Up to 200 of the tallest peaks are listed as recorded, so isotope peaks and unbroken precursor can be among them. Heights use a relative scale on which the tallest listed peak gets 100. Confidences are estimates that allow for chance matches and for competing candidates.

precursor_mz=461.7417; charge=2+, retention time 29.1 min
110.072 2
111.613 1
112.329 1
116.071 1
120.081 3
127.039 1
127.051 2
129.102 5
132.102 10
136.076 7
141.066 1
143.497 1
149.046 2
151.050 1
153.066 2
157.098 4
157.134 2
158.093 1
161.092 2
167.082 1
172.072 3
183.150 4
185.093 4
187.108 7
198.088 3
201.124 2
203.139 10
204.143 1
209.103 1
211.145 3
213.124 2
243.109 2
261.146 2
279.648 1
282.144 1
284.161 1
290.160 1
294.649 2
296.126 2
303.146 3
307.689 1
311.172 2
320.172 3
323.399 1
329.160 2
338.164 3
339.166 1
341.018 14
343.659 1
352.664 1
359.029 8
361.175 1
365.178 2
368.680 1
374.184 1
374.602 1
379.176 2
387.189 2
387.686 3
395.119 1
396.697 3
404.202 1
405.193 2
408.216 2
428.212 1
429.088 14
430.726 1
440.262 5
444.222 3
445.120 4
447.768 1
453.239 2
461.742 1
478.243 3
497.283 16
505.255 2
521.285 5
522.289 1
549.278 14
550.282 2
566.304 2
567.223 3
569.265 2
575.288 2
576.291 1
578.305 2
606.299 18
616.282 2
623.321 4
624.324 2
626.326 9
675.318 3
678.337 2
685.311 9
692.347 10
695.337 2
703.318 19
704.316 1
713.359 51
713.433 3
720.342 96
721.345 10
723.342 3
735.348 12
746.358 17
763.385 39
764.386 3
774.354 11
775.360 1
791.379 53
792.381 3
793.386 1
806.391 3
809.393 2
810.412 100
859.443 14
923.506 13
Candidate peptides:
  YRGTAGNAL (firm, 99%)
Mods: none
Precursor error: +2.2 ppm
Bond coverage: 6 of 8
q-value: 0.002
Order not shown by the fragments: Y1-R2, G3-T4
Annotation: y1+ (132.10) | y2+ (203.14) | b2+ (320.17) | b4+ (478.24) | b5+ (549.28) | b6+ (606.30) | b7+ (720.34) | b8+ (791.38) | y5-NH3+ (428.21) | b2-NH3+ (303.15) | b6-H2O++ (294.65) | b7-NH3+ (703.32) | b8-NH3+ (774.35) | b8-H2O++ (387.19) | a5+ (521.29) | a6+ (578.31) | a7+ (692.35) | a8+ (763.39) | p++ (461.74) | AGN internal (243.11) | immonium Y (136.08) | y2+ isotope (204.14) | a5+ isotope (522.29) | b5+ isotope (550.28) | b7-NH3+ isotope (704.32) | b7+ isotope (721.35) | a8+ isotope (764.39) | b8-NH3+ isotope (775.36) | b8+ isotope (792.38) | b8+ 2nd isotope (793.39)

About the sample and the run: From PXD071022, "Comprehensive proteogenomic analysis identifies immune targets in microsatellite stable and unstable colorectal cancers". Taxon: Homo sapiens. Recorded for this sample: material: primary tumor tissue (colon); clinical group: colorectal adenocarcinoma; extract: HLA class I peptides (W6/32 immunoprecipitation). No protease was used to prepare these peptides. The measurements were made on Orbitrap Ascend.